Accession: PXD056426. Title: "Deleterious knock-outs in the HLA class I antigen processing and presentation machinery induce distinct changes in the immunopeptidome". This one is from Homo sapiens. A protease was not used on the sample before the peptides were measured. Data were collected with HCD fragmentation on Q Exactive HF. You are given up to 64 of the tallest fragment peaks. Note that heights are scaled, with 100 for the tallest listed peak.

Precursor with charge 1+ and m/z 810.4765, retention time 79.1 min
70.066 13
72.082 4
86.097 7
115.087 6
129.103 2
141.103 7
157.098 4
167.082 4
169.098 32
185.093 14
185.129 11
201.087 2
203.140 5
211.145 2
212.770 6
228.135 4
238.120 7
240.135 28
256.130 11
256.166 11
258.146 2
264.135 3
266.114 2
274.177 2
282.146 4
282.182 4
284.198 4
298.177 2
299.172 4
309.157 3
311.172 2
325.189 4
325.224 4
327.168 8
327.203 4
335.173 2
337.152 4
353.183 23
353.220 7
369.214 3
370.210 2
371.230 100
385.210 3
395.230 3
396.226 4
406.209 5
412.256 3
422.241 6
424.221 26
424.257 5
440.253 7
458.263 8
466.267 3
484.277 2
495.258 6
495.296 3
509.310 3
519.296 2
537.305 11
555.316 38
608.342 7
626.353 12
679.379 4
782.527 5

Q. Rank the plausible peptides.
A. PAALSPAAL
Conf.: strong, 85%
Competing matches: PSLAAPALA, very weak, 15%
The evidence is split between these peptides.

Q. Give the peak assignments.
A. 70.066 [immonium P], 86.097 [immonium L/I], 141.103 [a2], 157.098 [int(SP-CO)], 167.082 [int(SP-H2O)], 169.098 [b2], 185.093 [int(SP)], 185.129 [y2-H2O], 203.140 [y2], 238.120 [int(SPA-H2O)], 240.135 [b3], 256.130 [int(SPA)], 256.166 [y3-H2O], 274.177 [y3], 298.177 [int(LSP)], 325.224 [a4], 327.168 [int(SPAA)], 353.220 [b4], 369.214 [int(ALSP)], 371.230 [y4], 412.256 [a5], 422.241 [b5-H2O], 440.253 [b5], 458.263 [y5], 509.310 [a6], 519.296 [b6-H2O], 537.305 [b6], 608.342 [b7], 679.379 [b8]

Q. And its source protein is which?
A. Protein FAM193A (FAM193A, P78312), residues 678 to 686.

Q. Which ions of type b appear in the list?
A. b2, b3, b4, b5, b6, b7 and b8.

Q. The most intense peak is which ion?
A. For m/z 371.230, the assignment is y4: the last 4 residues (PAAL), charge 1+.

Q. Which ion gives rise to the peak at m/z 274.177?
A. The ion y3 gives the peak at m/z 274.177; it corresponds to the last 3 residues (AAL), charge 1+.